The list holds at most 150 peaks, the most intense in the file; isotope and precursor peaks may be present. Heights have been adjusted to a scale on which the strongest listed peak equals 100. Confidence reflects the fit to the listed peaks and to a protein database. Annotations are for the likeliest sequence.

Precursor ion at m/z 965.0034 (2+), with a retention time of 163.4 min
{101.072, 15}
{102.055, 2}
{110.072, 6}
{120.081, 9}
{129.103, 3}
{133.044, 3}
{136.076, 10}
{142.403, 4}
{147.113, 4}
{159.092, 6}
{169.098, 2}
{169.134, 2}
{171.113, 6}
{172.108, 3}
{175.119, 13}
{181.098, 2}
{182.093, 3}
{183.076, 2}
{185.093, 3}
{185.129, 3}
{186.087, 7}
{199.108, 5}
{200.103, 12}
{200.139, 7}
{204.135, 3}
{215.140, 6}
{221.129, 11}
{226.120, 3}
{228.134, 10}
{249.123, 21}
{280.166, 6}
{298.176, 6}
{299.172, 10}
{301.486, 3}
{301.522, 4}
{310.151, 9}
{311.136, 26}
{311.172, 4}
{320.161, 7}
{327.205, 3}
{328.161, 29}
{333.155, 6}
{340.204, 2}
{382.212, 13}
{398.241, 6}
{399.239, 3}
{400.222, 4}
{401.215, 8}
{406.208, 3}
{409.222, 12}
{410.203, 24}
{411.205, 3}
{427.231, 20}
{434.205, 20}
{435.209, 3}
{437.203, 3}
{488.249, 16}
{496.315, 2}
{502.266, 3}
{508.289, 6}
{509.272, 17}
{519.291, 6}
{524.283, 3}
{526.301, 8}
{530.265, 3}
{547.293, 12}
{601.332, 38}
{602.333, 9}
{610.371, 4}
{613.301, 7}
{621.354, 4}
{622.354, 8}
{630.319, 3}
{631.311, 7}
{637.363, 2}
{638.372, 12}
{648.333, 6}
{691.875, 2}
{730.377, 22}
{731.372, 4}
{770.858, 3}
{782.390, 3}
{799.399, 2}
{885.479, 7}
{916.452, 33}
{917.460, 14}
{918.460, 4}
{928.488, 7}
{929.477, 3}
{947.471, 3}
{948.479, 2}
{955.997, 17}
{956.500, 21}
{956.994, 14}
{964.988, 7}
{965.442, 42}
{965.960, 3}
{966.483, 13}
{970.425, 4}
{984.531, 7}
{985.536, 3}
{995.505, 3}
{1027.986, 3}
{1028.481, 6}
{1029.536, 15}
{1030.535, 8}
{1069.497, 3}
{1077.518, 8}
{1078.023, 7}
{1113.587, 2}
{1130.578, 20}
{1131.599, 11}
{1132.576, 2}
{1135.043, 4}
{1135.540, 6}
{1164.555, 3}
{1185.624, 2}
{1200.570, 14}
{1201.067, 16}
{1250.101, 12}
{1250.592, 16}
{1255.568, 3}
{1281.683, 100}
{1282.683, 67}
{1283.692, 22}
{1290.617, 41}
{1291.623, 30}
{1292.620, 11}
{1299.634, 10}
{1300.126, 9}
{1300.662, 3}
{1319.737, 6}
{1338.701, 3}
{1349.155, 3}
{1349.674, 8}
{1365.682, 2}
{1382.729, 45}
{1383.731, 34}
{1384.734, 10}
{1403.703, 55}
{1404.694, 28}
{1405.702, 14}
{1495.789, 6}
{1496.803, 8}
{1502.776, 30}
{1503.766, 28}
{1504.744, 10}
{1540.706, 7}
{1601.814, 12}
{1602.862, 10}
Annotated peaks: y1 (175.119) | y5 (601.332) | y6 (730.377) | y7 (916.452) | y8 (1029.536) | y9 (1130.578) | y10 (1290.617) | y11 (1403.703) | y12 (1502.776) | b2 (200.103) | b3 (328.161) | b4 (427.231) | b5 (526.301) | b2-H2O (182.093) | b2-NH3 (183.076) | b3-H2O (310.151) | b3-NH3 (311.136) | b4-H2O (409.222) | b4-NH3 (410.203) | b5-H2O (508.289) | b5-NH3 (509.272) | b6-NH3 (622.354) | b7-NH3 (782.390) | a1 (101.072) | a2 (172.108) | a4 (399.239) | precursor-H2O^2 (955.997) | internal-QV-CO (200.139) | internal-TL (215.140) | internal-QV (228.134) | internal-AQV (299.172) | internal-QVV (327.205) | internal-AQVV (398.241) | internal-TLWE (530.265) | imm. E (102.055) | imm. C(cam) (133.044) | imm. W (159.092) | b4-NH3 isotope (411.205) | y5 isotope (602.333) | y7 isotope (917.460) | y7 2nd isotope (918.460) | precursor-H2O^2 isotope (956.500) | precursor-H2O^2 2nd isotope (956.994) | y8 isotope (1030.535) | y10 isotope (1291.623) | y10 2nd isotope (1292.620) | y12 isotope (1503.766)
Candidates, best first:
#1 QAQVVLC(+57.02)TLWEPEVTR	very strong
Mass error: +5.0 ppm
Share of listed intensity explained: 42%

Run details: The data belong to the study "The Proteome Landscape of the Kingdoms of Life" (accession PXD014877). Conditions of this sample: organism: Gallus gallus; fraction: high-pH fraction 7. Proteolytic enzyme: trypsin. Instrument: Q Exactive, HCD.